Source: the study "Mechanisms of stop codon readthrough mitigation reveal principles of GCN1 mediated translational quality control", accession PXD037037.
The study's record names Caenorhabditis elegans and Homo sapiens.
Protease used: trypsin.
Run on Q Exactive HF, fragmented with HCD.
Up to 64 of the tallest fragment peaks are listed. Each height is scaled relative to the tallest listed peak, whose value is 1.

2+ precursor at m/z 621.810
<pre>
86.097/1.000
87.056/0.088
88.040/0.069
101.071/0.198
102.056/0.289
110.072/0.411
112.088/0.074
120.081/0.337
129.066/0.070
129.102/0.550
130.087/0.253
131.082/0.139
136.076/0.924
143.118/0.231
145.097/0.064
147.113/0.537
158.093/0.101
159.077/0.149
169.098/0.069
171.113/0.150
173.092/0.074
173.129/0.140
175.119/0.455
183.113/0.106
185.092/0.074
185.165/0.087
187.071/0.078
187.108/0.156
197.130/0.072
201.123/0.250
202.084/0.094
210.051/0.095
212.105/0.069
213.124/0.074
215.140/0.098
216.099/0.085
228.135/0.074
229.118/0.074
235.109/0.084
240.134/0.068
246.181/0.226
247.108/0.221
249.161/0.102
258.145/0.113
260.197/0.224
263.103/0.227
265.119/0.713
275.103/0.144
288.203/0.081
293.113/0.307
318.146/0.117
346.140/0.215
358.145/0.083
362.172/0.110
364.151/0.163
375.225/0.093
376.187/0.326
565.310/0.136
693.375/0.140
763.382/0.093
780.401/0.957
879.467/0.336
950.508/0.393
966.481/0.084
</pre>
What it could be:
#1 EYAVSQNYLR (near certain, 99%)
Formula: C55H83N15O18; Monoisotopic mass: 1241.6041 Da; Protein: CX domain-containing protein (C44C10.9, A4UVK2); Protein positions: 180-189; Order not fixed by the main ion series: E1-Y2, N7-Y8
Peak assignments: 86.097 Imm-L/I, 87.056 Imm-N, 101.071 Imm-Q, 102.056 a1, 112.088 Imm-R-NH3, 136.076 Imm-Y, 143.118 internal AV-CO, 158.093 y1-NH3, 169.098 internal VS-H2O, 171.113 internal AV, 175.119 y1, 187.108 internal VS, 216.099 internal SQ, 235.109 internal YA, 240.134 internal AVS-H2O, 258.145 internal AVS, 265.119 a2, 275.103 b2-H2O, 288.203 y2, 293.113 b2, 346.140 b3-H2O, 364.151 b3, 565.310 y4, 693.375 y5, 763.382 y6-NH3, 780.401 y6, 879.467 y7, 950.508 y8